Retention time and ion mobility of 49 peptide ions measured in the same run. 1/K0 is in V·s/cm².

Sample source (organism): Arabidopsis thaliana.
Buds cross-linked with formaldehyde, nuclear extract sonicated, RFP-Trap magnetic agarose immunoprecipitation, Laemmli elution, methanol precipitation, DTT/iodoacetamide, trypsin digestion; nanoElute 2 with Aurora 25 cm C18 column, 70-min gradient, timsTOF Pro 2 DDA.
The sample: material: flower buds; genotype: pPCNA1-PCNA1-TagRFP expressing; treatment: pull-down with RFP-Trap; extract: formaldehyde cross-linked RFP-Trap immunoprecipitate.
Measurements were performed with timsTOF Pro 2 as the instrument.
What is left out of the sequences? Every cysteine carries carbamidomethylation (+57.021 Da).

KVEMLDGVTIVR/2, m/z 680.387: 44.9 min, 1/K0 0.975
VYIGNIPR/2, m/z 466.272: 30.1 min, 1/K0 0.842
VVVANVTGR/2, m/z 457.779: 18.0 min, 1/K0 0.808
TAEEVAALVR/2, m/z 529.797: 32.7 min, 1/K0 0.843
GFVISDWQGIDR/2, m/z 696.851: 59.3 min, 1/K0 0.962
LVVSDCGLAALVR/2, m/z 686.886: 62.5 min, 1/K0 0.980
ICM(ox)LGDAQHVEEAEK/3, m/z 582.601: 17.7 min, 1/K0 0.900
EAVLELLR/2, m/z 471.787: 56.1 min, 1/K0 0.841
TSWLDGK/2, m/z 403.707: 24.8 min, 1/K0 0.761
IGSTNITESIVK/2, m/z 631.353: 35.9 min, 1/K0 0.937
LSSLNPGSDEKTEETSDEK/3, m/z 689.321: 14.5 min, 1/K0 0.889
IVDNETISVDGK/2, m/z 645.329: 22.5 min, 1/K0 0.930
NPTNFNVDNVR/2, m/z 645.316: 25.2 min, 1/K0 0.959
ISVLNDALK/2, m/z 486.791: 39.9 min, 1/K0 0.826
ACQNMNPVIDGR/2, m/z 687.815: 21.2 min, 1/K0 0.946
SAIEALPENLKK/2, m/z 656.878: 29.2 min, 1/K0 0.980
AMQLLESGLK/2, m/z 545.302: 43.8 min, 1/K0 0.881
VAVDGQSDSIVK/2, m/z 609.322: 20.0 min, 1/K0 0.889
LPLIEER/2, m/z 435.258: 33.5 min, 1/K0 0.819
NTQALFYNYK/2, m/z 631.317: 35.5 min, 1/K0 0.937
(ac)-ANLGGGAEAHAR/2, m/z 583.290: 14.8 min, 1/K0 0.926
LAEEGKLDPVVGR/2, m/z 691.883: 24.7 min, 1/K0 1.011
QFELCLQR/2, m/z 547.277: 42.1 min, 1/K0 0.880
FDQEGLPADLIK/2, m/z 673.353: 53.7 min, 1/K0 0.944
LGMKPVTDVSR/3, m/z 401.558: 20.2 min, 1/K0 0.770
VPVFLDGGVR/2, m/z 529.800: 46.2 min, 1/K0 0.861
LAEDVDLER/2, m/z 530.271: 23.3 min, 1/K0 0.853
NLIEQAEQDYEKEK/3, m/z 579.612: 41.9 min, 1/K0 0.865
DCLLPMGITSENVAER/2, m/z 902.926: 58.7 min, 1/K0 1.100
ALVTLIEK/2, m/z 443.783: 42.1 min, 1/K0 0.801
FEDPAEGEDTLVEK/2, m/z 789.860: 32.3 min, 1/K0 1.013
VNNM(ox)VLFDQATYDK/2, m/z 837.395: 37.7 min, 1/K0 1.063
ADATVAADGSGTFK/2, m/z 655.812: 17.8 min, 1/K0 0.936
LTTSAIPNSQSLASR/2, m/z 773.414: 29.5 min, 1/K0 1.028
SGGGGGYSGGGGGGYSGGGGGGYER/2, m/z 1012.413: 12.8 min, 1/K0 1.107
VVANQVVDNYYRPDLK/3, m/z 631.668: 37.1 min, 1/K0 0.880
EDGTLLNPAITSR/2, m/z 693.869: 38.8 min, 1/K0 0.971
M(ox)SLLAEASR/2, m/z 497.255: 23.6 min, 1/K0 0.833
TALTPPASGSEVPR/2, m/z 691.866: 24.8 min, 1/K0 0.973
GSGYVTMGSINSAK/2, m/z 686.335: 26.1 min, 1/K0 0.987
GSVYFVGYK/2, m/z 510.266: 34.8 min, 1/K0 0.824
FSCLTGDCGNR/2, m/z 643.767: 17.3 min, 1/K0 0.920
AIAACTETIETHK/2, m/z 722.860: 16.3 min, 1/K0 1.010
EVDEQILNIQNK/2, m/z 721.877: 37.5 min, 1/K0 0.984
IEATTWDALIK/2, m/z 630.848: 58.2 min, 1/K0 0.924
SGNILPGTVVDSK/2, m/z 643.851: 34.6 min, 1/K0 0.960
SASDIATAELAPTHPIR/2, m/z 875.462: 35.1 min, 1/K0 1.180
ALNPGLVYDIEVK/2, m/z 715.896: 59.8 min, 1/K0 1.012
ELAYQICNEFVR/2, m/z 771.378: 52.2 min, 1/K0 1.024